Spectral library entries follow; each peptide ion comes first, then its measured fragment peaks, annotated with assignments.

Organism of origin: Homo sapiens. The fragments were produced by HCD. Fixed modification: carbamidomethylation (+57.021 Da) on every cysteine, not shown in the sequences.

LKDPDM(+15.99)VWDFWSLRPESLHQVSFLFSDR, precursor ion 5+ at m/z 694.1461
```
110.072 (0.52) = immonium H
120.081 (0.46) = immonium F
127.087 (0.19)
129.103 (0.72)
130.065 (0.25)
132.081 (0.23)
155.082 (0.23)
159.092 (1.00) = immonium W
170.060 (0.10)
175.119 (0.56) = y1
187.087 (0.13)
213.087 (0.11) = int DP
228.134 (0.10) = int QV
235.108 (0.18) = int SF
242.187 (0.21) = b2
266.125 (0.14) = int HQ
268.166 (0.20)
285.087 (0.20)
302.114 (0.17) = int WD
326.669 (0.18)
328.114 (0.10) = int DPD
343.161 (0.16)
353.255 (0.15)
357.214 (0.23) = b3
358.667 (0.08) = b6^2
360.121 (0.24) = int PDM(+15.99)
377.179 (0.25) = y3
394.205 (0.08)
459.193 (0.08) = int PDM(+15.99)V
475.150 (0.15) = int DPDM(+15.99)
524.247 (0.51) = y4
539.247 (0.20)
540.779 (0.09) = y9-H2O^2
569.295 (0.11) = b5
574.219 (0.19)
603.239 (0.11)
617.822 (0.11)
618.316 (0.21) = y10^2
637.331 (0.33) = y5
652.329 (0.17) = b6-CH4SO
681.333 (0.09)
691.358 (0.13)
716.329 (0.26) = b6
735.378 (0.08) = y18^3
745.854 (0.14)
746.355 (0.14)
748.870 (0.16)
751.401 (0.11) = b7-CH4SO
784.402 (0.41) = y6
803.370 (0.09)
815.398 (0.25) = b7
823.076 (0.09)
853.891 (0.14)
871.432 (0.94) = y7
927.426 (0.18)
969.518 (0.09)
970.502 (0.76) = y8
976.961 (0.16)
1009.529 (0.09) = y17^2
1081.537 (0.14) = y9-NH3
1084.012 (0.08)
1098.560 (0.40) = y9
1116.583 (0.10)
1231.614 (0.20)
```
Confidence: 99%

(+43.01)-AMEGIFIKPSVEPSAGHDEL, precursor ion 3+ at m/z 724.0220
```
171.112 (0.12) = int GI
175.090 (0.07)
185.165 (0.05)
203.085 (0.12)
218.096 (0.07) = a2
233.165 (0.14) = int IF-CO
242.186 (0.13) = int IK
246.090 (0.45) = b2
248.160 (0.07)
261.090 (0.22) = int ME
261.160 (0.07) = int IF
318.110 (0.30) = int MEG
318.180 (0.29) = int GIF
375.131 (0.31) = b3
389.149 (0.07)
413.191 (0.55) = y8^2
432.154 (0.89) = b4
434.154 (0.05)
513.232 (0.06) = y4
541.298 (0.20)
545.238 (0.39) = b5
570.254 (0.13) = y5
571.249 (0.06)
573.828 (0.06)
574.333 (0.06)
619.291 (0.17) = y12^2
641.286 (0.12) = y6
654.381 (0.07)
674.325 (0.06) = y13-H2O^2
682.346 (0.05)
683.333 (0.41) = y13^2
692.302 (0.21) = b6
694.279 (0.06)
695.368 (0.15)
700.395 (0.14)
728.322 (0.13) = y7
735.419 (0.07)
736.877 (0.05)
737.385 (0.13)
740.383 (0.05)
745.886 (0.19)
758.382 (0.06)
779.952 (0.23)
801.447 (0.18)
804.401 (0.06) = y15-H2O^2
813.413 (0.37) = y15^2
813.913 (0.41) = y15^2 13C
825.372 (1.00) = y8
869.955 (0.11) = y16^2
898.464 (0.39) = y17^2
898.964 (0.51) = y17^2 13C
954.449 (0.16)
959.007 (0.07)
962.989 (0.20) = y18^2
963.483 (0.33) = y18^2 13C
990.503 (0.05)
1008.531 (0.06)
1009.045 (0.12)
1028.500 (0.07) = y19^2
1140.524 (0.06) = y11
1141.488 (0.06)
1142.492 (0.06)
1219.552 (0.06) = y12-H2O
1237.569 (0.85) = y12
```
Confidence: 99%

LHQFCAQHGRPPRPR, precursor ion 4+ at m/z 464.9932
```
101.071 (0.10) = immonium Q
110.072 (0.91) = immonium H
115.051 (0.07)
120.081 (0.14) = immonium F
129.103 (0.19)
133.043 (0.07) = immonium C(cam)
136.076 (0.14)
147.113 (0.10)
155.093 (0.08)
166.061 (0.23)
175.119 (0.15) = y1
186.088 (0.07)
223.156 (0.18) = a2
234.124 (0.19)
246.656 (0.07)
248.161 (0.08)
251.151 (0.54) = b2
282.192 (0.09)
296.191 (0.19)
298.098 (0.09)
345.725 (0.16)
355.070 (0.13)
360.030 (0.07)
361.027 (0.36)
379.210 (0.08) = b3
381.244 (0.08)
418.255 (0.08) = y7^2
427.967 (0.07)
428.212 (0.11)
431.088 (0.40)
432.468 (0.09)
432.718 (0.11)
436.724 (0.87) = y14^4
436.975 (1.00) = y14^4 13C
447.117 (0.10)
449.236 (0.11)
456.235 (0.08)
456.484 (0.08)
460.741 (0.11) = precursor-NH3^4
460.988 (0.15) = precursor-NH3^4 13C
461.236 (0.10) = precursor-NH3^4 13C2
486.784 (0.17) = y8^2
492.304 (0.08)
493.590 (0.31) = y12^3
515.335 (0.08)
524.600 (0.10)
524.930 (0.15)
530.273 (0.31)
530.604 (0.86)
536.277 (0.45) = y13^3
581.964 (0.09) = y14^3
582.298 (0.15) = y14^3 13C
583.348 (0.12)
586.334 (0.09) = y10^2
591.375 (0.30)
614.847 (0.10)
630.358 (0.17)
635.299 (0.29)
666.346 (0.15) = y11^2
690.442 (0.13)
706.338 (0.35)
739.878 (0.07) = y12^2
790.388 (0.39)
805.408 (0.10)
```
Confidence: 99%

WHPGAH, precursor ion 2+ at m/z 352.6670
```
110.072 (1.00) = immonium H
115.087 (0.02)
120.081 (0.05)
129.103 (0.08)
130.086 (0.03)
131.081 (0.05)
132.080 (0.06)
133.043 (0.03)
137.104 (0.05)
137.117 (0.10)
138.065 (0.05) = y1-H2O
143.118 (0.05)
155.081 (0.07) = int PG
155.127 (0.07)
156.077 (0.98) = y1
159.092 (0.37) = immonium W
166.061 (0.15)
170.060 (0.10)
171.112 (0.03)
175.119 (0.08)
178.133 (0.06)
185.127 (0.11)
187.144 (0.02)
195.088 (0.17)
209.104 (0.03) = y2-H2O
212.148 (0.05)
223.156 (0.23)
224.118 (0.35)
226.118 (0.08) = int PGA
227.114 (0.16) = y2
244.128 (0.07)
249.098 (0.03)
251.128 (0.03)
251.150 (0.06)
259.627 (0.08) = y5^2
266.124 (0.02) = b5-H2O^2
274.128 (0.05)
279.125 (0.05)
284.135 (0.16) = y3
286.168 (0.02)
287.081 (0.03)
294.119 (0.04)
296.150 (0.06) = a2
305.089 (0.02)
307.119 (0.26)
324.146 (0.43) = b2
325.145 (0.09)
335.183 (0.04)
335.216 (0.04)
337.215 (0.06)
343.195 (0.02)
344.154 (0.09) = precursor-NH3^2
363.177 (0.11) = y4-H2O
381.188 (0.56) = y4
418.238 (0.02)
456.281 (0.22)
489.277 (0.11)
500.235 (0.02)
504.230 (0.05)
518.245 (0.02) = y5
532.230 (0.06)
569.364 (0.17)
590.248 (0.10)
590.328 (0.08)
```
Confidence: 99%

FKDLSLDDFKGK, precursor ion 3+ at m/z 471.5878
```
120.082 (0.49) = immonium F
129.103 (1.00) = y1-H2O
130.087 (0.02) = y1-NH3
147.114 (0.03) = y1
173.130 (0.16) = int LS-CO
183.114 (0.03) = int LS-H2O
184.098 (0.03)
186.126 (0.02) = y2-H2O
201.125 (0.59) = int LS
204.136 (0.19) = y2
217.084 (0.06)
229.120 (0.20) = int DL
231.151 (0.06)
240.154 (0.18) = y4^2
244.130 (0.03) = b4-NH3^2
259.145 (0.02) = b2-NH3
259.655 (0.03)
272.127 (0.03)
276.173 (0.21) = b2
282.165 (0.02)
288.122 (0.06)
295.671 (0.02)
297.668 (0.13) = y5^2
298.142 (0.10) = int DLS-H2O
314.221 (0.05) = y3-H2O
316.153 (0.14) = int DLS
332.232 (0.18) = y3
338.707 (0.06)
341.148 (0.03)
355.183 (0.07) = y6^2
378.133 (0.02) = int DDF
391.202 (0.07) = b3
410.217 (0.03) = b7^2
411.724 (0.10) = y7^2
416.892 (0.03)
422.566 (0.07) = y11^3
428.266 (0.03)
443.195 (0.04)
444.248 (0.03) = int KDLS
454.233 (0.07)
455.240 (0.17) = y8^2
460.227 (0.06)
461.293 (0.02) = y4-H2O
479.302 (0.27) = y4
488.219 (0.03)
511.782 (0.06) = y9^2
541.352 (0.12)
556.278 (0.06)
560.296 (0.04) = y10-H2O^2
563.252 (0.03)
569.298 (0.17) = y10^2
573.310 (0.09) = b5-H2O
591.321 (0.16) = b5
594.330 (0.27) = y5
596.328 (0.02)
633.344 (0.24) = y11^2
672.359 (0.03)
691.346 (0.08) = y6-H2O
709.354 (0.66) = y6
822.441 (0.20) = y7
827.486 (0.03)
909.470 (0.31) = y8
924.535 (0.03)
934.453 (0.03) = b8
```
Confidence: 99%